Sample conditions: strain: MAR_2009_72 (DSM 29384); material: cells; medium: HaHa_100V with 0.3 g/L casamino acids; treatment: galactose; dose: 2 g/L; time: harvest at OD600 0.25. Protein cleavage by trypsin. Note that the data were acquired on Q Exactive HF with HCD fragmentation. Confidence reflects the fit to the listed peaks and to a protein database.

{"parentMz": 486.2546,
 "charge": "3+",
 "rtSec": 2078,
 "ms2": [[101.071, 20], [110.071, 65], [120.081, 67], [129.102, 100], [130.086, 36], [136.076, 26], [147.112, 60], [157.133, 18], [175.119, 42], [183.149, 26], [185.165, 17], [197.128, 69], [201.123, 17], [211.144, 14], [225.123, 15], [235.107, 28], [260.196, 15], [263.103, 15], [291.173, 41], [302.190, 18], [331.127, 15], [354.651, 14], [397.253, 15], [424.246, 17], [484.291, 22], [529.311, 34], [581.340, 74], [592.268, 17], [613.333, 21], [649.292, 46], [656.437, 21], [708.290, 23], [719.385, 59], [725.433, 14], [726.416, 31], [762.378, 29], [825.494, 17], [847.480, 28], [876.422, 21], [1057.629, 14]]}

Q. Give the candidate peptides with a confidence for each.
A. [Gln->pyro-Glu]-QLTEHGLNPSHLK (prob. 0.99)

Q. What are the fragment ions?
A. {"101.071": "Q immonium", "110.071": "H immonium", "129.102": "y1-H2O", "130.086": "y1-NH3", "147.112": "y1", "197.128": "a2", "225.123": "b2", "260.196": "y2", "291.173": "y5++", "397.253": "y3", "424.246": "y8-H2O++", "484.291": "y4", "581.340": "y5", "592.268": "b5", "649.292": "b6", "762.378": "b7", "847.480": "y8-H2O", "876.422": "b8"}

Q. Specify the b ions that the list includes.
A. b2, b5, b6, b7 and b8.

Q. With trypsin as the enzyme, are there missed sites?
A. No.

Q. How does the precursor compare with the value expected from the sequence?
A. Referenced to the computed m/z of 486.2563, the error is -3.5 ppm.